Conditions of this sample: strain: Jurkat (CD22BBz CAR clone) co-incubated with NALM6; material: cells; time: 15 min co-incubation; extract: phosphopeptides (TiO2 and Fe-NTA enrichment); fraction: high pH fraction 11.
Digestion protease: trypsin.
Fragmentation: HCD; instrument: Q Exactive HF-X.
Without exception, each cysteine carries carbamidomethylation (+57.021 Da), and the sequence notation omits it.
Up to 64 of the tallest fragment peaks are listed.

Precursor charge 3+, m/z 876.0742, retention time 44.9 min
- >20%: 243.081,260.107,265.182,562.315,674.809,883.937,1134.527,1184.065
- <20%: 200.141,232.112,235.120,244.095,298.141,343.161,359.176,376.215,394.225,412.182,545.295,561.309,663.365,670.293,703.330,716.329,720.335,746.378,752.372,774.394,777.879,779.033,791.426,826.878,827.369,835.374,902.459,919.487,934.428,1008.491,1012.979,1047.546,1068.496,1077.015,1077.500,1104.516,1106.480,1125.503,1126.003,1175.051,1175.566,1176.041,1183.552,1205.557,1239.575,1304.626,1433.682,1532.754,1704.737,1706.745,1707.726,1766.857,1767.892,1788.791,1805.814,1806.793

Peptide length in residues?
The peptide has 22 residues.

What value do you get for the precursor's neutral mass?
The value is 2625.201 Da, the product of (m/z − 1.00728) and 3.

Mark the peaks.
ion	m/z
y2 +NK(+4.03)	265.182
y3 +E	394.225
y5 +PA	562.315
y6 +T	663.365
y7 +Q	791.426
y8 +Q	919.487
y9 +Q	1047.546
y11 +EQ	1304.626
y12 +E	1433.682
y13 +V	1532.754
y15 +PH	1766.857
y15²⁺	883.937
y17²⁺ +EE	1012.979
y18²⁺ +Q	1077.015
y19²⁺ +D	1134.527
y20²⁺ +V	1184.065
b2 +MQ	260.107
b3 +V	359.176
b14	1707.726
y3-H2O	376.215
y5-NH3	545.295
y7-NH3	774.394
y8-NH3	902.459
y18-NH3²⁺	1068.496
y19-H2O²⁺	1125.503
y19-NH3²⁺	1126.003
y20-H2O²⁺	1175.051
y21-NH3²⁺	1239.575
b2-NH3	243.081
a2	232.112
internal PH	235.120
internal DQ	244.095
internal PAE	298.141
internal QVD	343.161
internal PAEN	412.182
internal PHVEEQ	720.335

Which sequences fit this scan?
1) MQVDQEEPHVEEQQQQTPAENK(+4.03) [99%]

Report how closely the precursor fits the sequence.
Since the calculated m/z is 876.0711, the error works out to +3.5 ppm.

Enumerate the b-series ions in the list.
b2, b3 and b14.

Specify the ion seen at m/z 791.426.
The peak at m/z 791.426 is the ion y7, which here means the last 7 residues (QTPAENK), charge 1+.

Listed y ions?
y2, y3, y5, y6, y7, y8, y9, y11, y12, y13, y15, y17, y18, y19 and y20.